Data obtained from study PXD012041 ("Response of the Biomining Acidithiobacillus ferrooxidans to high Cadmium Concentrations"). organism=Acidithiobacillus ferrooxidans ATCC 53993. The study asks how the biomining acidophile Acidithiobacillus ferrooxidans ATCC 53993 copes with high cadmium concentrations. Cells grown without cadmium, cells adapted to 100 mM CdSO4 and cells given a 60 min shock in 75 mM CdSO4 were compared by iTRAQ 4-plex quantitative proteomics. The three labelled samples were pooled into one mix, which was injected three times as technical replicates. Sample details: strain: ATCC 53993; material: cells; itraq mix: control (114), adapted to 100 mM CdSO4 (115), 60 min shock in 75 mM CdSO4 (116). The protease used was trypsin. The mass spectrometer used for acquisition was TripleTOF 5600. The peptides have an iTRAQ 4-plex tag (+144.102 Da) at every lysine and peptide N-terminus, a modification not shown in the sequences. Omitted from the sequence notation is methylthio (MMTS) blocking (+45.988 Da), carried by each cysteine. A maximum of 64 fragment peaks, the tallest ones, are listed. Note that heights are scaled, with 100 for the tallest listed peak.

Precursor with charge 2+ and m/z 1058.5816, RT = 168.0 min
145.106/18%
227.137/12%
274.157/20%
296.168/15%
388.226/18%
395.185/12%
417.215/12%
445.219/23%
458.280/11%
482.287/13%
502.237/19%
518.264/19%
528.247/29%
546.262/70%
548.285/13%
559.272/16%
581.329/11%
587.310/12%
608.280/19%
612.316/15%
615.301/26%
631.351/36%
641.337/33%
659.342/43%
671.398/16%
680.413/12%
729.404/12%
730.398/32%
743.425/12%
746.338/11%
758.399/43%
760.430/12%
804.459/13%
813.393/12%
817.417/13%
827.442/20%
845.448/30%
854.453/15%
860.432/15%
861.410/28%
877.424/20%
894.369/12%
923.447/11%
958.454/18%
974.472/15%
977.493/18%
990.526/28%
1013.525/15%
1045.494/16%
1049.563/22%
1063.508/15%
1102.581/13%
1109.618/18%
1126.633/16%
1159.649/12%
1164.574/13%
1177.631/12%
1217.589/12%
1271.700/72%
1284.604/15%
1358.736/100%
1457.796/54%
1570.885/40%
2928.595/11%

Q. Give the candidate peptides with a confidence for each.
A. EGGGTLVSPAIILSEEIMR, probability 99%

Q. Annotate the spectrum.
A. 1358.736 y12, 1271.700 y11, 546.262 b5, 1457.796 y13, 659.342 b6, 1570.885 y14, 631.351 a6, 641.337 b6-H2O, 845.448 b8, 528.247 b5-H2O, 990.526 y8, 445.219 b4, 1049.563 prec-H2O^2+, 827.442 b8-H2O, 1126.633 b11, 1013.525 b10, 548.285 y4, 729.404 y13^2+, 746.338 y6-H2O

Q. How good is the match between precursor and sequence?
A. The deviation from the calculated m/z of 1058.5756 is +5.6 ppm.

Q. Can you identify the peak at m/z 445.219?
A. That's b4 at m/z 445.219, in other words the first 4 residues (EGGG), charge 1+.

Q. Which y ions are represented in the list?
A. y4, y8, y11, y12, y13 and y14.